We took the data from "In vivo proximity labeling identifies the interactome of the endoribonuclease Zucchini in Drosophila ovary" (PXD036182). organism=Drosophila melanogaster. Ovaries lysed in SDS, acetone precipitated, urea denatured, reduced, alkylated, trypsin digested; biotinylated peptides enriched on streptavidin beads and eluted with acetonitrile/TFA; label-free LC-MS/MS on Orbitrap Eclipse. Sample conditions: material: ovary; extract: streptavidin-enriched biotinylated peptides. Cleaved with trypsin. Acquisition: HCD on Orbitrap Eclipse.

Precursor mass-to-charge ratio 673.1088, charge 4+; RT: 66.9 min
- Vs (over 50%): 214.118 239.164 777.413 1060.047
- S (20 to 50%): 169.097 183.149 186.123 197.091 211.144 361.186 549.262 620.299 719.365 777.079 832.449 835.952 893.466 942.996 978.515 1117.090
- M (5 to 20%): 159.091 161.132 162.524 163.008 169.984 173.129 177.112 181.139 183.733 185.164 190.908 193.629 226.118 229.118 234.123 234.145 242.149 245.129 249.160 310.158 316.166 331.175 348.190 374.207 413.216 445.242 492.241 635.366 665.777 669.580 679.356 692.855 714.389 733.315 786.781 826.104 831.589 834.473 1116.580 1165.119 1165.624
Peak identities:
  183.149 int. PL-CO
  186.123 a2+
  197.091 b2-NH3+
  211.144 int. PL
  214.118 b2+
  234.145 y2+
  245.129 int. FP
  348.190 int. LYA
  361.186 b3+
  374.207 int. PLY
  445.242 int. PLYA
  492.241 y6+
  549.262 y7+
  620.299 y8+
  714.389 b19+++
  719.365 y9+
  777.079 y23+++
  777.413 y23+++ isotope
  826.104 y24+++
  832.449 y10+
  835.952 y17++
  893.466 y18++
  942.996 y19++
  978.515 y20++
  1060.047 y21++
  1165.119 y23++
  1165.624 y23++ isotope
Proposed sequence: VNFPLYAVDMLTSRHILVAGGGGSSK
Probability correct: 0.99
Competing matches: none in contention
Modified residues: none; Error: +0.1 ppm; Share of listed intensity explained: 68%; Precursor neutral mass: 2688.406 Da; Order not fixed by the main ion series: V1-N2, P4-L5, M10-I16, G21-S24, S25-K26